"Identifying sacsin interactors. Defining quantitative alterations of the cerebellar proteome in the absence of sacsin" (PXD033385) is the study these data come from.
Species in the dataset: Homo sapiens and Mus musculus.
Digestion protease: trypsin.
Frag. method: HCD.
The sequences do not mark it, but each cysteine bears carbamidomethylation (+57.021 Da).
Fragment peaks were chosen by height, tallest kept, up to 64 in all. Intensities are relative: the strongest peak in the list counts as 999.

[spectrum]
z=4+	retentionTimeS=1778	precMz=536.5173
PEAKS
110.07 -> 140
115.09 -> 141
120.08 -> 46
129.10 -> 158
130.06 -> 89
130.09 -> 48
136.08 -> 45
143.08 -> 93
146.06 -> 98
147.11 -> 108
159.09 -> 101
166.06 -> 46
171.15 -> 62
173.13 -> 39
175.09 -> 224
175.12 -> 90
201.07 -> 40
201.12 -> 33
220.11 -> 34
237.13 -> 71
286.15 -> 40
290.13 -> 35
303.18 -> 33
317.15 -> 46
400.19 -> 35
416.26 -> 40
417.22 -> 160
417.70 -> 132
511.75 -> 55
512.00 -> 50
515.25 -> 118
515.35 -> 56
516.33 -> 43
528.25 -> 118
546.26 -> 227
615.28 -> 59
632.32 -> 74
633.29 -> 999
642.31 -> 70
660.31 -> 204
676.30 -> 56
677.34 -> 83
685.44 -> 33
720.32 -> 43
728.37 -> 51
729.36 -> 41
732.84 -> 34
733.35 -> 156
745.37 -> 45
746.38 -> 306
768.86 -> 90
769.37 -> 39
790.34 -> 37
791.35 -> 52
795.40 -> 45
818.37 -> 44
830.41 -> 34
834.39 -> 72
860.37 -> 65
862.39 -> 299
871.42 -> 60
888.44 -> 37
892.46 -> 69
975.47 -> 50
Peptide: VHMWEQTVKKDENEIEK
Posterior probability: 0.90
PTMs: none; Calculated mass: 2142.0416 Da; Mass error: -0.7 ppm; Bonds covered: 6 of 16; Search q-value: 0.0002
Labelled peaks:
m/z 110.07: Imm-H
m/z 129.10: y(1)-H2O
m/z 130.09: y(1)-NH3
m/z 147.11: y(1)
m/z 159.09: Imm-W
m/z 237.13: b(2)
m/z 511.75: y(16)⁴⁺
m/z 512.00: y(16)⁴⁺+i
m/z 632.32: y(5)
m/z 795.40: y(13)²⁺
m/z 888.44: y(14)²⁺